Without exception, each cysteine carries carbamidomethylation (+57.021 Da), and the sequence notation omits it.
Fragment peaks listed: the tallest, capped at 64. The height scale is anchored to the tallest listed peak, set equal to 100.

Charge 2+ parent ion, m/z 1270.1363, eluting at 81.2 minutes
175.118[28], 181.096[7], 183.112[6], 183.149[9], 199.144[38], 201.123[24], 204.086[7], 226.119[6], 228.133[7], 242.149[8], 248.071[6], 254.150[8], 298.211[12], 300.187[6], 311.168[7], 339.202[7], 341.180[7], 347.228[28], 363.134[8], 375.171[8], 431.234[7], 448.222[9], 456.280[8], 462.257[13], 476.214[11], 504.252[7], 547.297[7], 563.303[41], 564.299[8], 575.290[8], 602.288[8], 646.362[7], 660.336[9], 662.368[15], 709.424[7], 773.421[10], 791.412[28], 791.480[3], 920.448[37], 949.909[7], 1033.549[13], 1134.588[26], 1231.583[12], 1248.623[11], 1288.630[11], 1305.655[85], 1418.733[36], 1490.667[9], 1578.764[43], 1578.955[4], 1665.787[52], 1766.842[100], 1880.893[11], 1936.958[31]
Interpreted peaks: 347.228 y(3) +SLK, 462.257 y(4) +D, 563.303 y(5) +T, 662.368 y(6) +V, 791.412 y(7) +E, 920.448 y(8) +E, 1033.549 y(9) +L, 1134.588 y(10) +T, 1248.623 y(11) +N, 1305.655 y(12) +G, 1418.733 y(13) +L, 1578.764 y(14) +C, 1665.787 y(15) +S, 1766.842 y(16) +T, 1936.958 y(18) +GI, 199.144 b(2) +VV, 298.211 b(3) +V, 456.280 b(5) +TG, 660.336 b(7) +M(+15.99)G, 773.421 b(8) +I, 1288.630 y(12)-NH3, 709.424 b(8)-CH4SO, 183.112 internal-VT-H2O, 201.123 internal-VT, 248.071 internal-SC, 363.134 internal-TGM(+15.99)G, 375.171 internal-GM(+15.99)GI
Candidates: {"VVVTGM(+15.99)GITSCLGNTLEEVTDSLK": "99%"}
Modifications: oxidation on M6
Share of listed intensity explained: 76%
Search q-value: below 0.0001
Protein's organism: Phaeodactylum tricornutum
Order not shown by the fragments: T4-G5, S22-K24

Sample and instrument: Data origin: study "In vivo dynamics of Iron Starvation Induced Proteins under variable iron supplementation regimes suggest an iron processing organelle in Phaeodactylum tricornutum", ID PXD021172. Organism: Phaeodactylum tricornutum. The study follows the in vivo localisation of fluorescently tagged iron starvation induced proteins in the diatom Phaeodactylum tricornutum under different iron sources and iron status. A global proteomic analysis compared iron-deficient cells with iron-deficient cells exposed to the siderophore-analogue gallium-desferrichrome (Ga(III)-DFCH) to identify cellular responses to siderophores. Sample details: material: cells. The digesting enzyme was trypsin. MS used: Q Exactive Plus.